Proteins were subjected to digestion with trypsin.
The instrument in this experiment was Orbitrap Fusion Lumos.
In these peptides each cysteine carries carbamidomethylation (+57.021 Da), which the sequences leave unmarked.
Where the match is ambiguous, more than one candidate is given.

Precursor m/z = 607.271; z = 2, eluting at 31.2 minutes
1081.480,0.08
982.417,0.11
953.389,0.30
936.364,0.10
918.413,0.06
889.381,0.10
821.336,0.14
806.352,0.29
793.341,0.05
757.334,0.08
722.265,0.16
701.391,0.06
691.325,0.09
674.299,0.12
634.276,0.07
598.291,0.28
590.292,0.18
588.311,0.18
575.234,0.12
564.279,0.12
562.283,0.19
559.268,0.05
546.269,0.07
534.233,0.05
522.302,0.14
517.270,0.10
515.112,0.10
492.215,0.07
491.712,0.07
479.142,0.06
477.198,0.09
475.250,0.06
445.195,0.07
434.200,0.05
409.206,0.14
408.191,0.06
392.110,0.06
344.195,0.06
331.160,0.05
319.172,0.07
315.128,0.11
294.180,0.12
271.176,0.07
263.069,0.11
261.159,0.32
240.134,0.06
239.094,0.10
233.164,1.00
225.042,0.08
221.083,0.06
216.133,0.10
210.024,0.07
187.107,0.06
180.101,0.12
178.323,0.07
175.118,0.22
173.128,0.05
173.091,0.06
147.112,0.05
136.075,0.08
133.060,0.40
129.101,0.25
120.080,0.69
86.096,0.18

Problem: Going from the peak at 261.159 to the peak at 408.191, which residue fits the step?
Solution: The residue mass of methionine (M) with oxidation is 147.035, which matches the gap of 147.032.

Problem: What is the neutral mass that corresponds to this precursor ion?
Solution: Take the m/z, subtract 1.00728, multiply what remains by 2, and you get 1212.527 Da.

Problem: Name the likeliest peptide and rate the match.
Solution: FLM(ox)DESKDVN [near certain, 99%]

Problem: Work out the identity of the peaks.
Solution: L/I immonium 86.096, F immonium 120.080, y1 133.060, int SK 216.133, a2 233.164, b2 261.159, int M(ox)D 263.069, int SKD 331.160, b3-CH4SO 344.195, int M(ox)DE 392.110, b3 408.191, b7^2 434.200, y8-CH4SO^2 445.195, y4 475.250, y8^2 477.198, int M(ox)DES 479.142, b8^2 491.712, b8^2 iso1 492.215, y5 562.283, y6-NH3 674.299, y6 691.325, y7 806.352, b8-CH4SO 918.413, y8-NH3 936.364, y8 953.389, b8 982.417, b9 1081.480

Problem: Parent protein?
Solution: S-layer protein (slp, Q6M088), residues 452 to 461.

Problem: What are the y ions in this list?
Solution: y1, y4, y5, y6, y7 and y8.